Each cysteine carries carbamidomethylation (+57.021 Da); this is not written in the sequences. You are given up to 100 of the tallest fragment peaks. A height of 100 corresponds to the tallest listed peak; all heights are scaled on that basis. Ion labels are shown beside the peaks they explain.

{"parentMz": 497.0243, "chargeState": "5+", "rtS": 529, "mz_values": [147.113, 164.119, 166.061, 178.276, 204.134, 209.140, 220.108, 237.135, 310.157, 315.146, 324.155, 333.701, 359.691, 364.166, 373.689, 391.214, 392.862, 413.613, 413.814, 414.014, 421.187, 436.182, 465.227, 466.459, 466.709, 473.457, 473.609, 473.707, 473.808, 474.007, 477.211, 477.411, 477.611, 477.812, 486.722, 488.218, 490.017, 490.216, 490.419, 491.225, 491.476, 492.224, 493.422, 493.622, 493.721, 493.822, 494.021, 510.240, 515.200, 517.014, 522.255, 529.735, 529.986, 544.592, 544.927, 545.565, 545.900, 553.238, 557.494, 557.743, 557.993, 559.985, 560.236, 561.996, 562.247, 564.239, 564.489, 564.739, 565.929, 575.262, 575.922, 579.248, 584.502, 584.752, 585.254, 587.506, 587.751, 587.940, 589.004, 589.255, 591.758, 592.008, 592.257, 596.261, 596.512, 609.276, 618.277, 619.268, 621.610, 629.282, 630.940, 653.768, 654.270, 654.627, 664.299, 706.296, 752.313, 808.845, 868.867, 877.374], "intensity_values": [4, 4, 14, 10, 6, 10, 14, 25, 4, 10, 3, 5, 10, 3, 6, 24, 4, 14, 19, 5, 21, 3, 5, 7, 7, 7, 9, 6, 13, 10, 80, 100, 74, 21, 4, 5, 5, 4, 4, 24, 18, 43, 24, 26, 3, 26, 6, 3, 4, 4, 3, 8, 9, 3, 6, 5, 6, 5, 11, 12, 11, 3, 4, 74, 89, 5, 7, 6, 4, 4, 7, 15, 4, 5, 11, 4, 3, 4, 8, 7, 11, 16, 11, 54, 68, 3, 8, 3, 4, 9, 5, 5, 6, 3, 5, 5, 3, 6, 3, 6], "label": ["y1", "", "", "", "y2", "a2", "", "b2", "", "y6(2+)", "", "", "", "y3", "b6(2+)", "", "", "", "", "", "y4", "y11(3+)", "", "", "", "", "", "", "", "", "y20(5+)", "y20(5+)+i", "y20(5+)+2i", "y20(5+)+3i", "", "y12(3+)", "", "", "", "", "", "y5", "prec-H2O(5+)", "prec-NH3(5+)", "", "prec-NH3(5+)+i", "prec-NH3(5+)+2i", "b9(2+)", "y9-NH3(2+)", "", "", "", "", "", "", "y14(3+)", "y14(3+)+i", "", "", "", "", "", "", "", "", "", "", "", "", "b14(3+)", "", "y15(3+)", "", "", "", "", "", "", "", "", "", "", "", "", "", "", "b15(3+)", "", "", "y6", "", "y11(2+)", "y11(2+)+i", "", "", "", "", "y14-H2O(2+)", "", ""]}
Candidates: {"VHERSHTGDRPYQCEHAGCGK": "99%"}
PTMs: only the fixed ones | Chemical formula: C100H153N37O34S2 | Monoisotopic mass: 2480.0822 Da | Precursor error: +1.2 ppm | Intensity explained: 42% | Bond coverage: 13 of 20 | From protein: Zinc finger protein 143 (ZNF143, P52747) | Species: Homo sapiens | Precursor neutral mass: 2480.085 Da | Residues the ladder does not order: E3-H6, G8-D9, P11-C14

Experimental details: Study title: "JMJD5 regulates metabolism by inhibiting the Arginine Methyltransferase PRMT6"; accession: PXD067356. Organisms in this study: Homo sapiens and Mus musculus. Conditions of this sample: genotype: JMJD5 catalytically dead mutant. Enzymatic digestion was performed using trypsin. The measurements used Orbitrap Fusion Lumos as the mass spectrometer and HCD for fragmentation.